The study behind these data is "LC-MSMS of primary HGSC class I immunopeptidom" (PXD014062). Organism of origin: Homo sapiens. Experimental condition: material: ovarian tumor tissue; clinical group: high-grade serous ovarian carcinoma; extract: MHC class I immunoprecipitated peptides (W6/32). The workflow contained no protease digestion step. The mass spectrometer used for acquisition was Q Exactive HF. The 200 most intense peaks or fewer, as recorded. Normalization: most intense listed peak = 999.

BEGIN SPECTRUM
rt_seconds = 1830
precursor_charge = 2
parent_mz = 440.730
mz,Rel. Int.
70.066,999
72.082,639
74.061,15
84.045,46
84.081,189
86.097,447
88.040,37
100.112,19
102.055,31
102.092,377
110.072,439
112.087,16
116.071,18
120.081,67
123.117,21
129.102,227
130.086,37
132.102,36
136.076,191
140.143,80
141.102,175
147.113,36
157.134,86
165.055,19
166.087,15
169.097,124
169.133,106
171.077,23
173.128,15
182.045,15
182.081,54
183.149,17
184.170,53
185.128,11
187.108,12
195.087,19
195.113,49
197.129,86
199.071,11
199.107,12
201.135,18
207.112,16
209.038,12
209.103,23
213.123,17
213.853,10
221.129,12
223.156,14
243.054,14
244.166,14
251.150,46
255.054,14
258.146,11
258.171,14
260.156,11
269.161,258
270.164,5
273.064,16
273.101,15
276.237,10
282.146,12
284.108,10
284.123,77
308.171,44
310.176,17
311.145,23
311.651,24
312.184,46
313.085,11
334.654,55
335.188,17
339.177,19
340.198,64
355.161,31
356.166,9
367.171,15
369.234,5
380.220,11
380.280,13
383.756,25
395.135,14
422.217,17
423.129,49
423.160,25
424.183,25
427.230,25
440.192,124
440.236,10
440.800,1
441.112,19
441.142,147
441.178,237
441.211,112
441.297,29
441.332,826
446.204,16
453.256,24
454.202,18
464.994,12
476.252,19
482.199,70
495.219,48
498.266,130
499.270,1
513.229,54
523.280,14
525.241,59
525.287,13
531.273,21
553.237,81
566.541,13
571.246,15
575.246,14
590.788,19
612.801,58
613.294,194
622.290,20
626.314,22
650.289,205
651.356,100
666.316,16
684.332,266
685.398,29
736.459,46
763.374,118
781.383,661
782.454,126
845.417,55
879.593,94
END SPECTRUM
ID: VPADASAHI (confidence 0.99)
Formula: C38H61N11O13
Calculated monoisotopic mass: 879.4450 Da
Observed mass: 879.445 Da
Stretches of unproven order: none
Peaks accounted for: imm(P) 70.066; y8 781.383; imm(V) 72.082; imm(L/I) 86.097; imm(H) 110.072; y7 684.332; y2 269.161; y6 613.294; int PA-CO 141.102; y5 498.266; int PA 169.097; y8-H2O 763.374; a2 169.133; b2 197.129; int PAD 284.123; y3 340.198; int PADASA 513.229; y2-H2O 251.150; imm(D) 88.040; y1 132.102; int PADA 355.161; y4 427.230; int AH 209.103; y7-H2O 666.316; int ASAH 367.171; int PADA iso1 356.166; y2 iso1 270.164; y5 iso1 499.270